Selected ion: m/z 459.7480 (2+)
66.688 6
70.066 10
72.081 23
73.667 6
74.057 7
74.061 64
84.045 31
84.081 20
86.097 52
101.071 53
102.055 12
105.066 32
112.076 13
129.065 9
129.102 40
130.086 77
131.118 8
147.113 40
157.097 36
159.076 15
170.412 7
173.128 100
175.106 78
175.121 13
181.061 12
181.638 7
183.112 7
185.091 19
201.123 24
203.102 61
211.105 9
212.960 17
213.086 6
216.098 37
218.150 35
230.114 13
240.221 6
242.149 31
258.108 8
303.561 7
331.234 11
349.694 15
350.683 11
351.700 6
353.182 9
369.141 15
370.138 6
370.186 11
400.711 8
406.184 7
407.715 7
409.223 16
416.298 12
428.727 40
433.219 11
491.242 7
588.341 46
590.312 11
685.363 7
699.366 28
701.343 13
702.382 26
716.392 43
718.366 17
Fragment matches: y1 (147.113), y2 (218.150), y3 (331.234), y5 (588.341), y6 (716.392), y7++ (409.223), b2 (203.102), b6 (701.343), y1-H2O (129.102), y1-NH3 (130.086), y2-NH3 (201.123), y6-NH3 (699.366), y6-H2O++ (349.694), y7-NH3++ (400.711), b2-H2O (185.091), a1 (74.061), a2 (175.106), int(TQ) (230.114), int(QL) (242.149), int(QE) (258.108), imm(E-H2O) (84.045), imm(K-NH3) (84.081), imm(L/I) (86.097), imm(Q) (101.071), imm(E) (102.055)
Likeliest peptide: TTQEQLAK, probability 0.99
Modified residues: none; Formula: C38H67N11O15; Share of listed intensity explained: 58%; Bonds covered: 6 of 7; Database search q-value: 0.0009; Taxon: Bos taurus; Measured neutral mass: 917.481 Da

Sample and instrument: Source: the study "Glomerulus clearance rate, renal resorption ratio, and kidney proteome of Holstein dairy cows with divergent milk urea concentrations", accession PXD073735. The sample analysed here came from Bos taurus. Proteolysis was carried out with trypsin. Measured on Q Exactive HF.